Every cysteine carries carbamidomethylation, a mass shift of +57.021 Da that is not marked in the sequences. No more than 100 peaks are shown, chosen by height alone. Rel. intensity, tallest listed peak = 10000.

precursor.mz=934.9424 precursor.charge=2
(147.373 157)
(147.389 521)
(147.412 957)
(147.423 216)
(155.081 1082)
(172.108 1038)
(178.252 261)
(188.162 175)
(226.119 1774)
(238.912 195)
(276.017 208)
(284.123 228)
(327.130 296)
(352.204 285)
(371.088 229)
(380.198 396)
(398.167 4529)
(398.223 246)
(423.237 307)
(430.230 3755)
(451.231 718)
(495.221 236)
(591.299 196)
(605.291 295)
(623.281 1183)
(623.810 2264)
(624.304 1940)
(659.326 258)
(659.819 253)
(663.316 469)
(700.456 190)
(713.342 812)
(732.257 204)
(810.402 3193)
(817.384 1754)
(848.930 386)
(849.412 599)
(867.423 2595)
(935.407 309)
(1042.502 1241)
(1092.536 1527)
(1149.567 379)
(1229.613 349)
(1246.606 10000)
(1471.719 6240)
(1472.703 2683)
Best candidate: GDPGAPGAPGPQGPPGEPGEK
Confidence: 99%
Next best: none
Modified residues: none
Formula: C80H121N23O29
Theoretical neutral mass: 1867.8701 Da
Error: +0.1 ppm
Matched intensity: 73%
Order taken from the database: G1-G4, P11-Q12, P15-E17, P18-K21
Peak assignments: 1246.606 = y13, 1471.719 = y16, 398.167 = b5, 430.230 = y4, 810.402 = y8, 867.423 = y9, 623.810 = y13(2+), 226.119 = internal-PQ, 1092.536 = y11, 623.281 = b8, 155.081 = internal-PG, 713.342 = y7, 451.231 = internal-PGAPGA, 849.412 = y9-H2O, 1149.567 = y12, 327.130 = b4, 659.326 = y14(2+), 495.221 = b6, 284.123 = internal-PGE

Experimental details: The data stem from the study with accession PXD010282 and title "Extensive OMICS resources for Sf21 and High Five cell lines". Organisms in this study: Spodoptera frugiperda and Trichoplusia ni. Sample details: strain: High Five; material: cells; extract: tryptic peptides, high pH reversed-phase prefractionated; method: MaxQuant Andromeda peak list, HCD FTMS. Proteins were cut into peptides with trypsin. Processing: isotope clusters collapsed and converted to charge 1; other peaks left as measured.